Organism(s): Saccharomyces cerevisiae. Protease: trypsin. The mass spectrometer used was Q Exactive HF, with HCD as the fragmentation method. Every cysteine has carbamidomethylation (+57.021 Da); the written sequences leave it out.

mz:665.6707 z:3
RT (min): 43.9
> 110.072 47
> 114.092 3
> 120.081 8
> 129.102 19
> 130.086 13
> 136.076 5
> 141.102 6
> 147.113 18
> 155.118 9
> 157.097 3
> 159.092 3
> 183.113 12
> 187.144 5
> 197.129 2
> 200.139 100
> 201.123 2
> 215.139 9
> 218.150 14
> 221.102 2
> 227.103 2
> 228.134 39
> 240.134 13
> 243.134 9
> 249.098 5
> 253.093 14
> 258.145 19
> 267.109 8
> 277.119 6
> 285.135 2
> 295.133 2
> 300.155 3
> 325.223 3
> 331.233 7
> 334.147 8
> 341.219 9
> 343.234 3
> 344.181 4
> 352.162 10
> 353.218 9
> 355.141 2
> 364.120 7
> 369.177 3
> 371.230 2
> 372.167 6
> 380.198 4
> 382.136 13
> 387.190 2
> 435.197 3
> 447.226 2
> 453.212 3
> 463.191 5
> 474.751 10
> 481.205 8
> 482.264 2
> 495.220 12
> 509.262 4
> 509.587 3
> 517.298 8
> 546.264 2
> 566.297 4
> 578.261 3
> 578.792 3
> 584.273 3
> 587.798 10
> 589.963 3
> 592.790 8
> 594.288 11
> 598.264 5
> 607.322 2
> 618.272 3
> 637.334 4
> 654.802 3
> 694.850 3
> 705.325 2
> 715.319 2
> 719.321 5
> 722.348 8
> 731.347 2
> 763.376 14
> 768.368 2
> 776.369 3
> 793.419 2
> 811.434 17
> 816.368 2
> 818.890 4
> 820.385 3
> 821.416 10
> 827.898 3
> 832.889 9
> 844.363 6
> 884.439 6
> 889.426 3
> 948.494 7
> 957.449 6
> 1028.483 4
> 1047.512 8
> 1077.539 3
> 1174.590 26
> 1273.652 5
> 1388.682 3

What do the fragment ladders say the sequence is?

The neutral mass of the precursor (m/z 665.6707, 3+) is 1993.990 Da.

The y series goes from the C-terminus, and its starting value is water plus a proton (19.018):
y1 147.113: +128.095 = K
y2 218.150: +71.037 = A
y3 331.233: +113.083 = L/I
y 517.298: +186.065 = a mass that would fit W, or A + D, or E + G
y 811.434: +294.136 = perhaps F + F
y 948.494: +137.060 = H
y 1077.539: +129.045 = E
y 1174.590: +97.051 = P
y 1273.652: +99.062 = V
y 1388.682: +115.030 = D
End of the y ladder to MH+: 606.32 = a stretch that the mass alone does not identify

b ions in order from the N-terminus, measured from a proton (1.007):
b2 228.134: +227.127 = a mass that would fit A + R, or L/I + N, or Q + V
b3 341.219: +113.085 = L/I
b5 607.322: +266.103 = a mass that would fit E + H
b6 722.348: +115.026 = D
b7 821.416: +99.068 = V
b9 1047.512: +226.096 = a mass that would fit E + P

So far the sequence reads <gap 227.127>L<gap 266.103>DVPEH<gap 294.136><gap 186.065>LAK, with masses in place of the unread parts. I and L are not distinguished.

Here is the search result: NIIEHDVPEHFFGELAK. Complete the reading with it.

Gap 227.127 -> NI (227.127)
Gap 266.103 -> EH (266.102)
Gap 294.136 -> FF (294.137)
Gap 186.065 -> GE (186.064)
Its calculated mass is 1993.990 Da, and the precursor gives 1993.990.

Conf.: 0.99
Peak labels:
| m/z | ion |
|---|---|
| 110.072 | immonium H |
| 120.081 | immonium F |
| 129.102 | y1-H2O |
| 130.086 | y1-NH3 |
| 147.113 | y1 |
| 197.129 | internal-VP |
| 200.139 | a2 |
| 201.123 | y2-NH3 |
| 215.139 | internal-IE-CO |
| 218.150 | y2 |
| 227.103 | internal-PE |
| 228.134 | b2 |
| 243.134 | internal-IE |
| 249.098 | internal-EH-H2O |
| 253.093 | internal-HD |
| 267.109 | internal-EH |
| 285.135 | internal-HF |
| 300.155 | internal-GEL |
| 331.233 | y3 |
| 341.219 | b3 |
| 352.162 | internal-HDV |
| 382.136 | internal-EHD |
| 447.226 | internal-FGEL |
| 474.751 | y8 2+ |
| 481.205 | internal-EHDV |
| 495.220 | internal-IEHD |
| 517.298 | y5 |
| 578.792 | y10-H2O 2+ |
| 584.273 | b10-NH3 2+ |
| 587.798 | y10 2+ |
| 589.963 | y15 3+ |
| 592.790 | b10 2+ |
| 607.322 | b5 |
| 637.334 | y11 2+ |
| 694.850 | y12 2+ |
| 705.325 | b6-NH3 |
| 715.319 | internal-PEHFFG |
| 722.348 | b6 |
| 731.347 | b12-NH3 2+ |
| 763.376 | y13 2+ |
| 768.368 | b13 2+ |
| 793.419 | y7-H2O |
| 811.434 | y7 |
| 818.890 | y14-H2O 2+ |
| 821.416 | b7 |
| 827.898 | y14 2+ |
| 832.889 | b14 2+ |
| 884.439 | y15 2+ |
| 889.426 | b15 2+ |
| 948.494 | y8 |
| 1047.512 | b9 |
| 1077.539 | y9 |
| 1174.590 | y10 |
| 1273.652 | y11 |
| 1388.682 | y12 |